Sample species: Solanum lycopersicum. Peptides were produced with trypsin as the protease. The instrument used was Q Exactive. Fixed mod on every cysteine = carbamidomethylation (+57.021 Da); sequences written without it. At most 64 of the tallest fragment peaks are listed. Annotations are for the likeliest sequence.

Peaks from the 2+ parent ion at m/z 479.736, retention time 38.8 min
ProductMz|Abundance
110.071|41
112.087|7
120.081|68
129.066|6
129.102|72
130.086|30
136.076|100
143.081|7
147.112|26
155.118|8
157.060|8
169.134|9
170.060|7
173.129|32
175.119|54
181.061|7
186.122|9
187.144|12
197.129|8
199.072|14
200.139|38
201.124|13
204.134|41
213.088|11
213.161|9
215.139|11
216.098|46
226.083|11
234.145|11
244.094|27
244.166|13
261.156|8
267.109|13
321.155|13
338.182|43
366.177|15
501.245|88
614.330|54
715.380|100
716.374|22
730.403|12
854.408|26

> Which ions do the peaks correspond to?
y1+ = 175.12 | y2+ = 338.18 | y3+ = 501.25 | y4+ = 614.33 | y5+ = 715.38 | b2+ = 244.09 | y2-NH3+ = 321.16 | b2-H2O+ = 226.08 | a2+ = 216.10 | internal-TL-CO = 187.14 | internal-TL-H2O = 197.13 | internal-TL = 215.14 | immonium R-NH3 = 112.09 | immonium Y = 136.08

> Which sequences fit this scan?
NETLYYR (high)

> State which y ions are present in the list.
y1, y2, y3, y4 and y5.

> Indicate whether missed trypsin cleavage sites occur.
Zero.

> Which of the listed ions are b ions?
b2.